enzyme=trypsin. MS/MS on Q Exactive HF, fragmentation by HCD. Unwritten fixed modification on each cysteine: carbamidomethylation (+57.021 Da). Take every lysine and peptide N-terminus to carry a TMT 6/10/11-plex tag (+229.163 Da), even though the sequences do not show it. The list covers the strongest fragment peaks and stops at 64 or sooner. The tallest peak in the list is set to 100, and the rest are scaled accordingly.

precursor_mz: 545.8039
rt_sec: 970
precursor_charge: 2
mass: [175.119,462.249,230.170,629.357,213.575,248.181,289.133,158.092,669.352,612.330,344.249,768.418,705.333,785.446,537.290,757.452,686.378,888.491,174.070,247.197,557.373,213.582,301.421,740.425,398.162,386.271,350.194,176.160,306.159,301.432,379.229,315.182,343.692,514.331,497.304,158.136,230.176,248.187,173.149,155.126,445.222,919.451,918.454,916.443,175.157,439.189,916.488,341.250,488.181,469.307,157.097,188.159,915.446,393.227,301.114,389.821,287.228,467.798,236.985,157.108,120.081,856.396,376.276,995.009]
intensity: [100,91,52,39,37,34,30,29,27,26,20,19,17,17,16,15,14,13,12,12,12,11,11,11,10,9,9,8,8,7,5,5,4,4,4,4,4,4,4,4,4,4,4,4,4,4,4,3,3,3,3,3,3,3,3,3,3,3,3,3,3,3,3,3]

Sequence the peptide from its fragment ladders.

The neutral mass calculated from the precursor m/z 545.8039 and charge 2+ is 1089.593 Da.

y ladder, read from the C-terminal end, beginning with water plus a proton (19.018):
y1 175.119: +156.101 = R
y2 306.159: +131.040 = M
y(n) 462.249: +156.090 = a gap that could be R, or G + V
y(n) 705.333: +243.084 = a gap that could be D + Q, or E + N, or G + W
Gap between the last y ion and the whole peptide (MH+): 385.27 = R with the terminal +229.16

The b series is read from the N-terminus and starts from a proton (1.007):
b1 386.271: +385.264 = R with the terminal +229.16
b(n) 514.331: +128.060 = a gap that could be Q, or A + G
b(n) 629.357: +115.026 = D
b(n) 686.378: +57.021 = G
b(n) 785.446: +99.068 = V
b(n) 916.488: +131.042 = M
Last b ion to MH+ minus water: 156.10 = R

So far the sequence reads R{128.060}DGVMR, with masses in place of the unread parts.

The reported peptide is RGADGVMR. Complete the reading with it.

128.060 Da is GA, whose residues add up to 128.059.
Peptide mass: 1089.592 Da (calculated).

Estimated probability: 0.99
Matched peaks: 175.119 [y1], 306.159 [y2], 462.249 [y4], 705.333 [y7], 386.271 [b1], 514.331 [b3], 629.357 [b4], 315.182 [b4++], 686.378 [b5], 343.692 [b5++], 785.446 [b6], 393.227 [b6++], 916.488 [b7], 157.108 [y1-H2O], 158.092 [y1-NH3], 289.133 [y2-NH3], 445.222 [y4-NH3], 497.304 [b3-NH3], 612.330 [b4-NH3], 669.352 [b5-NH3], 768.418 [b6-NH3], 757.452 [a6], 888.491 [a7], 537.290 [p-NH3++], 157.097 [internal GV], 301.114 [internal GADG], 230.170 [whole tag]